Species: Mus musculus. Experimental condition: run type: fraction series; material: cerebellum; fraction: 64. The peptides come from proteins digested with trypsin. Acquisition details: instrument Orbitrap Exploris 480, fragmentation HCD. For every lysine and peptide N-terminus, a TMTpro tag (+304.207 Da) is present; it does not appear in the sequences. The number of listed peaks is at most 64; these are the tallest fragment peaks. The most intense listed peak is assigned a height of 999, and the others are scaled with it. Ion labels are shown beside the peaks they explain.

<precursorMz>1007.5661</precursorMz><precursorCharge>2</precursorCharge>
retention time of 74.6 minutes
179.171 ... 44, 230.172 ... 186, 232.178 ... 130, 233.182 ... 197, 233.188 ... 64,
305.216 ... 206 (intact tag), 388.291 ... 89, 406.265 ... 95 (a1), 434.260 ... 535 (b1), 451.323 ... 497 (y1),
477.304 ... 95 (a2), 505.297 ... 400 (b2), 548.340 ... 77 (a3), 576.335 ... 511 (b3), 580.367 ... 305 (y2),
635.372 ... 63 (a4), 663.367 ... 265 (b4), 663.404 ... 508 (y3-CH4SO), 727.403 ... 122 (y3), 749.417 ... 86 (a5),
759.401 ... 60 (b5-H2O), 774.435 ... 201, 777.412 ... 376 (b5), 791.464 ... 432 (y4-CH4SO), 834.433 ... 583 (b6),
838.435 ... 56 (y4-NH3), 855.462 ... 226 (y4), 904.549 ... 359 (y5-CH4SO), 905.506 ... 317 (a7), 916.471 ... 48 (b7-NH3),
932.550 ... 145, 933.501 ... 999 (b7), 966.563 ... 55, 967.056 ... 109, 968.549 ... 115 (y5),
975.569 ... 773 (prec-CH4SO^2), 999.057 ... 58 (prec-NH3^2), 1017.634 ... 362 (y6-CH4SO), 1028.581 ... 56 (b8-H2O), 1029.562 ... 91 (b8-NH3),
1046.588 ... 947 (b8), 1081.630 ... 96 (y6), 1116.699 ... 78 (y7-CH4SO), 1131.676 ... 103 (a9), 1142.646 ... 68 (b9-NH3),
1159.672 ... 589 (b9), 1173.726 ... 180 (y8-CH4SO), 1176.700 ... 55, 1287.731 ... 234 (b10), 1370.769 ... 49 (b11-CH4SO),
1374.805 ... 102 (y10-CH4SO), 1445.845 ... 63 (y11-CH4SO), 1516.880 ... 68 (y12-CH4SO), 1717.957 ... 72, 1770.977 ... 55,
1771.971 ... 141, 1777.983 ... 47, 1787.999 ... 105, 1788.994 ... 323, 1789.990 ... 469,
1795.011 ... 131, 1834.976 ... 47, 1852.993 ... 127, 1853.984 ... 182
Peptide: EAASNGVLIQM(ox)EK (prob. 99%)
Molecular formula: C74[13C]14H150N18[15N]4O28S | Calculated mass: 2013.1062 Da | Precursor mass error: +5.7 ppm | Intensity explained: 79% | Protein: Cerebellin-1 (Cbln1, Q9R171) | Taxon: Mus musculus | Residues the ladder does not order: none